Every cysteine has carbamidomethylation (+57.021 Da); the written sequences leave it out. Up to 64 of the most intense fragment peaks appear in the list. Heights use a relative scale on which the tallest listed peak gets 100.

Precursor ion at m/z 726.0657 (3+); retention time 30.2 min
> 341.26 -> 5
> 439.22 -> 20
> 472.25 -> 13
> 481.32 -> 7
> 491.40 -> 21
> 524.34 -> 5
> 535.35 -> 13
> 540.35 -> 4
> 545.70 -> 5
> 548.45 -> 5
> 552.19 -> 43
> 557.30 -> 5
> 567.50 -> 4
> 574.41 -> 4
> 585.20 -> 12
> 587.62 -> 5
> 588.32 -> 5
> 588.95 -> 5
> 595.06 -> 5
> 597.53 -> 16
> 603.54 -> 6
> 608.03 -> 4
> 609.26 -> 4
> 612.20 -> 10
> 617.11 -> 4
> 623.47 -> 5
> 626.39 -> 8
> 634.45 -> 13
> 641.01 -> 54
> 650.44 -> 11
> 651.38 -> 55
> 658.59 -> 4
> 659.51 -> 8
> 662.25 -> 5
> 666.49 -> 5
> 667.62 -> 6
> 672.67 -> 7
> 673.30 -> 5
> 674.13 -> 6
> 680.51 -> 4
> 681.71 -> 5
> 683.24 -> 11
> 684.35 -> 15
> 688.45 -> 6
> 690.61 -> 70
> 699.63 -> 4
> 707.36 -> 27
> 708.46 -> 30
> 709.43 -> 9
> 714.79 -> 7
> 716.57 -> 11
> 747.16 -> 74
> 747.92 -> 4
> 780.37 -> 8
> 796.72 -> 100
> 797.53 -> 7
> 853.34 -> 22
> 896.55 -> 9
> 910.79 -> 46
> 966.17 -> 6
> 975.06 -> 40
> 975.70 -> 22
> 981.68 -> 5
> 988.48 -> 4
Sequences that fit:
  NLEDIVIVSPDHGGVTRARK [firm]
Molecular formula: C93H158N30O30
Matched intensity: 53%
Backbone bonds with an ion: 9 of 19
Fragment matches:
y9: 981.68
y9(2+): 491.40
y11(2+): 597.53
y12(2+): 641.01
y13(2+): 690.61
y14(2+): 747.16
y15(2+): 796.72
y16(2+): 853.34
y17(2+): 910.79
y18(2+): 975.06
y18(3+): 650.44
b4: 472.25
b5: 585.20
b6: 684.35
b8: 896.55

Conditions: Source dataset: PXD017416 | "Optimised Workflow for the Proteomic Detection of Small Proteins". organism=Bacillus subtilis subsp. subtilis str. 168. Experimental condition: strain: 168 trp+; material: cells (intracellular proteins); extract: Lys-C digest; method: LTQ Orbitrap Elite, CID. Fragmented by CID. The fragment scans are low resolution (about ±0.5 m/z).